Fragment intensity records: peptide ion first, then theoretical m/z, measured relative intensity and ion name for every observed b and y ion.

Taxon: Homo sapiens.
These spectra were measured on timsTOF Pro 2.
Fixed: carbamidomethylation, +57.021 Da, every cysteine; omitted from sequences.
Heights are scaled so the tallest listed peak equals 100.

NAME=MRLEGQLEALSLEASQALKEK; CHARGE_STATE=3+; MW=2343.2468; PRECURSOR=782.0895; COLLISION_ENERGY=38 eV
mz,abundance %,label
404.250,45,y3
479.245,85,b8++
502.275,51,y9++
514.763,59,b9++
517.334,63,y4
530.276,32,b4
558.817,86,y10++
587.297,27,b5
588.372,31,y5
602.333,15,y11++
614.821,60,b11++
658.875,92,y12++
694.393,36,y13++
715.356,100,b6
716.430,49,y6
735.885,60,b13++
803.462,68,y7
814.919,32,b15++
828.440,54,b7
874.499,35,y8
879.486,63,y16++
957.482,71,b8
972.518,68,y18++
1003.542,47,y9
1028.519,57,b9
1099.578,60,b20++
1116.626,31,y10
1141.603,45,b10
1203.658,58,y11
1228.635,61,b11
1341.719,41,b12
1387.779,40,y13
1541.799,35,b14

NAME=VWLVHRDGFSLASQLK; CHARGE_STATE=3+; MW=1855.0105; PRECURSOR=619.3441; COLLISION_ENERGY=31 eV
mz,abundance %,label
260.197,20,y2
286.155,38,b2
388.255,18,y3
399.239,28,b3
453.751,20,b7++
475.287,34,y4
498.307,36,b4
546.325,33,y5
555.796,33,b9++
599.312,24,b10++
611.333,36,y11++
635.366,18,b5
655.854,46,b11++
659.409,10,y6
679.862,73,y12++
691.372,55,b12++
729.397,100,y13++
734.888,23,b13++
746.441,14,y7
785.939,74,y14++
798.918,20,b14++
855.460,25,b15++
878.978,58,y15++
950.531,18,y9
1065.557,36,y10
1110.584,17,b9

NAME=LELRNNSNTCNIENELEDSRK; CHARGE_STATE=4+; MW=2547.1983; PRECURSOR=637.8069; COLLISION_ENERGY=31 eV
mz,abundance %,label
243.134,21,b2
370.706,59,b6++
390.246,52,y3
438.725,77,y7++
495.746,6,y8++
505.273,53,y4
512.319,32,b4
521.767,76,b9++
560.267,69,y9++
601.783,81,b10++
616.810,88,y10++
626.362,33,b5
634.315,34,y5
658.804,81,b11++
673.831,64,y11++
715.346,73,b12++
740.405,100,b6
747.400,33,y6
753.846,84,y12++
779.868,66,b13++
804.370,89,y13++
827.437,36,b7
861.392,59,y14++
876.442,41,y7
904.908,96,y15++
941.480,56,b8
990.485,58,y8
1119.528,52,y9
1201.554,39,b20++
1232.612,41,y10

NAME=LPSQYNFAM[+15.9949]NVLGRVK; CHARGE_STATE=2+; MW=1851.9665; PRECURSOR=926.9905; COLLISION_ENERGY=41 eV
mz,abundance %,label
211.144,56,b2
298.176,75,b3
703.341,81,b6
850.409,76,b7
1150.640,100,y10
1555.805,22,y13

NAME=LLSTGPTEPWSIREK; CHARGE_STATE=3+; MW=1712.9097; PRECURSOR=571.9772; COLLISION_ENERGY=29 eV
mz,abundance %,label
432.257,44,y3
458.256,67,y7++
522.777,50,y8++
545.341,32,y4
573.301,100,y9++
621.828,47,y10++
632.373,47,y5
650.338,67,y11++
700.862,55,y12++
744.378,72,y13++
784.409,33,b14++
800.920,49,y14++
818.452,23,y6
915.505,51,y7

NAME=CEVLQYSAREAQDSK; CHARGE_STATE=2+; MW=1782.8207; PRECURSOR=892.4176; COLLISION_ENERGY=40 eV
mz,abundance %,label
349.172,100,y3
548.267,37,y5
630.292,6,b5
833.411,76,y7
1154.544,50,y10
1282.602,6,y11
1435.663,18,b12

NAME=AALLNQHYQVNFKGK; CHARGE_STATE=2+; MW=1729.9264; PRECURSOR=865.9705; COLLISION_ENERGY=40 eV
mz,abundance %,label
369.250,74,b4
479.298,100,y4
593.341,48,y5
748.410,75,b7
820.468,66,y7
911.473,37,b8
983.531,92,y8
1039.532,48,b9
1120.590,34,y9
1138.600,47,b10
1252.643,49,b11
1399.712,13,b12
1527.807,55,b13

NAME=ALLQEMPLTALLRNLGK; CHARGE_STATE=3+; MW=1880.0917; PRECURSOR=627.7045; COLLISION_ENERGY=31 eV
mz,abundance %,label
298.213,50,b3
426.271,18,b4
431.261,18,y4
493.311,34,y9++
555.314,20,b5
598.380,39,y11++
663.900,100,y12++
686.354,26,b6
700.446,17,y6
728.421,90,y13++
792.451,83,y14++
813.531,23,y7
848.993,32,y15++
884.568,49,y8
905.535,19,y16++
985.615,15,y9
1098.699,6,y10
1195.752,22,y11
1326.793,14,y12

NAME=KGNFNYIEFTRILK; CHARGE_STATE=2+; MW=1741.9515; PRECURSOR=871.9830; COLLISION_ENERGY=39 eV
mz,abundance %,label
300.167,57,b3
373.281,70,y3
447.235,55,b4
561.278,100,b5
724.341,50,b6
777.498,67,y6
837.425,79,b7
906.541,36,y7
966.468,48,b8
1019.625,55,y8
1443.799,48,y11
1614.864,42,y13

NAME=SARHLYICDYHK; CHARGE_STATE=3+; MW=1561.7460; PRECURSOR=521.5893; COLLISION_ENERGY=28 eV
mz,abundance %,label
283.164,39,b5++
284.172,27,y2
315.178,34,b3
361.650,36,y5++
364.696,45,b6++
418.192,45,y6++
421.238,44,b7++
447.235,31,y3
452.236,100,b4
501.253,25,b8++
558.766,57,b9++
562.262,31,y4
565.320,70,b5
624.795,52,y9++
640.298,35,b10++
702.846,30,y10++
708.828,50,b11++
722.293,51,y5
728.384,43,b6
738.364,42,y11++
835.377,56,y6
841.468,52,b7
998.440,34,y7
1001.499,18,b8
1111.524,32,y8
1279.589,19,b10

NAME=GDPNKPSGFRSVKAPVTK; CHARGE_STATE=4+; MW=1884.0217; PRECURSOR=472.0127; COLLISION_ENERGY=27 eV
mz,abundance %,label
347.229,47,y3
444.282,48,y4
515.319,8,y5
572.281,18,b11++
595.356,55,y11++
609.299,49,b6
621.815,36,b12++
638.872,60,y12++
643.414,9,y6
687.399,100,y13++
721.381,36,b14++
751.446,45,y14++
808.468,44,y15++
1373.790,23,y13

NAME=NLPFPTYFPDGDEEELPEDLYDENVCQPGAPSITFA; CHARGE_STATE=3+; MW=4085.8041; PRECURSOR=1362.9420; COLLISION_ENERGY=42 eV
mz,abundance %,label
338.171,43,y3
451.255,49,y4
472.255,23,b4
635.340,63,y6
670.356,19,b6
706.377,24,y7
763.398,30,y8
833.419,21,b7
860.451,100,y9
980.488,38,b8
988.510,50,y10
1148.541,20,y11
1361.652,17,y13
1364.616,4,b12
1490.694,19,y14